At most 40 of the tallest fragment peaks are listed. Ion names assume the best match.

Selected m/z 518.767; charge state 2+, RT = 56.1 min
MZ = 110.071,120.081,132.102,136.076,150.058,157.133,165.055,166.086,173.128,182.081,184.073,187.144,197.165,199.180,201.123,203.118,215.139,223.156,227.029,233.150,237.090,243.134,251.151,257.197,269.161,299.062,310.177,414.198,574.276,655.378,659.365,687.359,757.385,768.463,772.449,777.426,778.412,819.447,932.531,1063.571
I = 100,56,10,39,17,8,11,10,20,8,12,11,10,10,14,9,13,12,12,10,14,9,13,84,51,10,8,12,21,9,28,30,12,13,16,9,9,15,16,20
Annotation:
* 150.058 = y1 +M
* 237.090 = y2 +S
* 574.276 = b5
* 687.359 = b6 +I
* 659.365 = a6
Peptide candidates:
- RQMSAILSM	90%
Modified residues: none
Chemical formula: C42H77N13O13S2
Theoretical neutral mass: 1035.5205 Da
Matched intensity: 14%
Protein: Centrosomal protein kizuna (KIZ, Q2M2Z5)
Protein positions: 162-170
Protein's organism: Homo sapiens
Precursor neutral mass: 1035.519 Da

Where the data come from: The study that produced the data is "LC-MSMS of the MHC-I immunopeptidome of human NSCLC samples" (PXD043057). Species sampled: Homo sapiens. Experimental condition: material: lung tumor tissue; clinical group: non-small cell lung carcinoma; extract: MHC class I immunoprecipitation (W6/32), eluted peptides. The peptides were analyzed without enzymatic digestion. The spectra were recorded on orbitrap.